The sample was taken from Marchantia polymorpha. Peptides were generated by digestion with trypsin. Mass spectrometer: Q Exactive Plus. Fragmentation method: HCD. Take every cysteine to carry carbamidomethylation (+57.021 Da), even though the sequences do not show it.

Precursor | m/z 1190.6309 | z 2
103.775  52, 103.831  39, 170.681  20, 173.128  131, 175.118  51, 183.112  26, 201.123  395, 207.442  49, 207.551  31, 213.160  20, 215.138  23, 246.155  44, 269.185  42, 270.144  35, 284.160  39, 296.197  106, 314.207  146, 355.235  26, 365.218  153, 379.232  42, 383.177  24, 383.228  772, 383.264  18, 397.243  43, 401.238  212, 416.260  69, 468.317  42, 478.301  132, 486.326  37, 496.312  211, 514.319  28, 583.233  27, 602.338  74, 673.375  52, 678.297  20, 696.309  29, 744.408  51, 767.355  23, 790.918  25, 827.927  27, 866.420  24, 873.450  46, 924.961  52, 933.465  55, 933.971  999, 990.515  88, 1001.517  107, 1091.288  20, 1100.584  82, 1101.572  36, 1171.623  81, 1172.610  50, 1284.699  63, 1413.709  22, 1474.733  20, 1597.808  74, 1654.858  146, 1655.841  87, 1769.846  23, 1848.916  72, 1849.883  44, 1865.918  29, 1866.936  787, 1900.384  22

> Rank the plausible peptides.
TVISIPN(+0.98)GPSELAVQEAAWGLAR
Confidence: 98%

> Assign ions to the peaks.
y1 175.12; y2 246.16; y4 416.26; y5 602.34; y6 673.38; y7 744.41; y8 873.45; y9 1001.52; y10 1100.58; y11 1171.62; y12 1284.70; y15 1597.81; y16 1654.86; y16²⁺ 827.93; y17 1769.85; y18 1866.94; y18²⁺ 933.97; y19²⁺ 990.52; b2 201.12; b3 314.21; b4 401.24; b5 514.32; y15-NH3²⁺ 790.92; y18-H2O 1848.92; y18-NH3 1849.88; y18-H2O²⁺ 924.96; b2-H2O 183.11; b3-H2O 296.20; b4-H2O 383.23; b5-H2O 496.31; a2 173.13; a5 486.33; int VI 213.16; int PN(+0.98)GPSE 583.23

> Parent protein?
Fructose-bisphosphate aldolase (AXG93_4542s1060, A0A176W271), residues 188 to 210.